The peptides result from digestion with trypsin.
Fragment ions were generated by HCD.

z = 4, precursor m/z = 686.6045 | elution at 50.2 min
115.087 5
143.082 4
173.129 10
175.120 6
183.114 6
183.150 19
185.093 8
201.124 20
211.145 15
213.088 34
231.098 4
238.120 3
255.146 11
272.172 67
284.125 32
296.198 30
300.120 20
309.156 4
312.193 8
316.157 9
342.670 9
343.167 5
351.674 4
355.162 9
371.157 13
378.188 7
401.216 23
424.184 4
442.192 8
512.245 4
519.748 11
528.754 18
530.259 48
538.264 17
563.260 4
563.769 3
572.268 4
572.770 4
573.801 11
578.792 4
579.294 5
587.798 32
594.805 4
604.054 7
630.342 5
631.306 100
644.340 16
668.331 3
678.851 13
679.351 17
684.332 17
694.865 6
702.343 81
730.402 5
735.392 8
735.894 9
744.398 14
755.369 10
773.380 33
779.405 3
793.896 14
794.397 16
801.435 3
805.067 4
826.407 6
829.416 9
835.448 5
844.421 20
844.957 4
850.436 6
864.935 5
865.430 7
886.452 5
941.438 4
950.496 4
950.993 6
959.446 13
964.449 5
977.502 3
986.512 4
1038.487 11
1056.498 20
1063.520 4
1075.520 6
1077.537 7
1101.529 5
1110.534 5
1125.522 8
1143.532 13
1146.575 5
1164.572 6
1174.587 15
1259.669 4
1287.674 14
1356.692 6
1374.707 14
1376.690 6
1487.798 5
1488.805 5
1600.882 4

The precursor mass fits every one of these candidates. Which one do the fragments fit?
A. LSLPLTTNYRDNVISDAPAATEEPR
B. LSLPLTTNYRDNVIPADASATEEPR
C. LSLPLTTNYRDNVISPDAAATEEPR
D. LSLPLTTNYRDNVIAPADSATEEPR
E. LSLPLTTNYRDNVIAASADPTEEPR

Answer: C
The counts of b and y ions that match are 19 for A, 16 for B, 22 for C, 16 for D and 15 for E.

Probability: 0.99
Explained peaks:
115.087	AA-CO internal
143.082	AA internal
173.129	a2
175.120	y1
183.114	b2-H2O
183.150	LP-CO internal
185.093	SP internal
201.124	b2
211.145	LP internal
213.088	PD internal
231.098	TE internal
255.146	y2-NH3
272.172	y2
284.125	PDA internal
296.198	b3-H2O
300.120	SPD internal
312.193	PLT internal
316.157	y5^2+
342.670	y6-H2O^2+
351.674	y6^2+
355.162	PDAA internal
371.157	SPDA internal
378.188	y7-H2O^2+
401.216	y3
512.245	y4-H2O
519.748	y10-H2O^2+
528.754	y10^2+
530.259	y4
563.260	y11-H2O^2+
572.268	y11^2+
572.770	y11^2+ isotope
631.306	y5
684.332	y6-H2O
694.865	b12^2+
702.343	y6
735.392	b13-H2O^2+
735.894	b13-H2O^2+ isotope
744.398	b13^2+
755.369	y7-H2O
773.380	y7
826.407	y8-H2O
835.448	b15-H2O^2+
844.421	y8
941.438	y9-H2O
950.496	b17^2+
950.993	b17^2+ isotope
959.446	y9
977.502	b18-NH3^2+
1038.487	y10-H2O
1056.498	y10
1101.529	y20-H2O^2+
1110.534	y20^2+
1125.522	y11-H2O
1143.532	y11
1487.798	b13
1488.805	b13 isotope
1600.882	b14